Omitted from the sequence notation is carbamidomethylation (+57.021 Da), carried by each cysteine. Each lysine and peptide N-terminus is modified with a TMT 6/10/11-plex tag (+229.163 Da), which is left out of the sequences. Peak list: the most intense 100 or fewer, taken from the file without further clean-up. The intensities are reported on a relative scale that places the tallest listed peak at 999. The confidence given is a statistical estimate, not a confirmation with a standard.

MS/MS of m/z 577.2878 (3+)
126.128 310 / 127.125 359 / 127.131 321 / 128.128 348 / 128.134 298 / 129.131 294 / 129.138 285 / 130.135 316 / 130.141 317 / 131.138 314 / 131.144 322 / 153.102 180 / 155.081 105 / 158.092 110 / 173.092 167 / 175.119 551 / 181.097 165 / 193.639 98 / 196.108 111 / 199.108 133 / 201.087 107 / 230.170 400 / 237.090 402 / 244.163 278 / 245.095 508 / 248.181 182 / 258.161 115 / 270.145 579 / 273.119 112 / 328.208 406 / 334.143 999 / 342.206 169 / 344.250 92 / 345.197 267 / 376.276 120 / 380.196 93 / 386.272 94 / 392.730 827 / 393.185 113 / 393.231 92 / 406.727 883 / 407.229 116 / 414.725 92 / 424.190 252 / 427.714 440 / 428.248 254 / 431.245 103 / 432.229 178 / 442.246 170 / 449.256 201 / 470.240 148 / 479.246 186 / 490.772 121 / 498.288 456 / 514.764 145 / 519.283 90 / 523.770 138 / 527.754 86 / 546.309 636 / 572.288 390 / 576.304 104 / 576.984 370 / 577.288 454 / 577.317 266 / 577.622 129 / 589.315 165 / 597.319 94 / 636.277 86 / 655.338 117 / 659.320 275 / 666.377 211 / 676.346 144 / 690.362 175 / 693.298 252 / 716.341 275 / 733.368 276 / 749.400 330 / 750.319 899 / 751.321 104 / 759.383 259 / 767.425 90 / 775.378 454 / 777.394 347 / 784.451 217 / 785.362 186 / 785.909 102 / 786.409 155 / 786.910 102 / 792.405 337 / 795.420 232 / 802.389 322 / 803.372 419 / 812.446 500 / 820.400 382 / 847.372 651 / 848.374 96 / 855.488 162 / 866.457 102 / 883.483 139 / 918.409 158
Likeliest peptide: REPAEAPGGGTGMDR
Conf.: near certain, 99%
Precursor error: -0.0 ppm
Share of listed intensity explained: 45%
Bond coverage: 10 of 14
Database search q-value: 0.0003
From protein: Scaffold attachment factor B1 (Safb, O88453)
Taxon: Rattus norvegicus
Stretches of unproven order: P3-A4, G10-G12, M13-D14
Fragment assignments:
mz,ion
175.119,y1
636.277,y6
693.298,y7
750.319,y8
847.372,y9
424.190,y9++
918.409,y10
386.272,b1
193.639,b1++
258.161,b2++
342.206,b4++
812.446,b5
406.727,b5++
883.483,b6
442.246,b6++
490.772,b7++
519.283,b8++
655.338,b12++
158.092,y1-NH3
273.119,y2-NH3
498.288,b2-NH3
666.377,b4-NH3
795.420,b5-NH3
866.457,b6-NH3
784.451,a5
855.488,a6
577.288,p+++
230.170,cleaved tag
126.128,reporter ion
127.125,reporter ion
127.131,reporter ion
128.128,reporter ion
128.134,reporter ion
129.131,reporter ion
129.138,reporter ion
130.135,reporter ion
130.141,reporter ion
131.138,reporter ion
131.144,reporter ion
407.229,b5++ iso1
577.622,p+++ iso1
751.321,y8 iso1
848.374,y9 iso1

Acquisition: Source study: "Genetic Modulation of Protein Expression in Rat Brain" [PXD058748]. The sample under study is from Rattus norvegicus. The sample: material: whole brain. Digestion protease: trypsin. Instrument and fragmentation method: Orbitrap Fusion, HCD.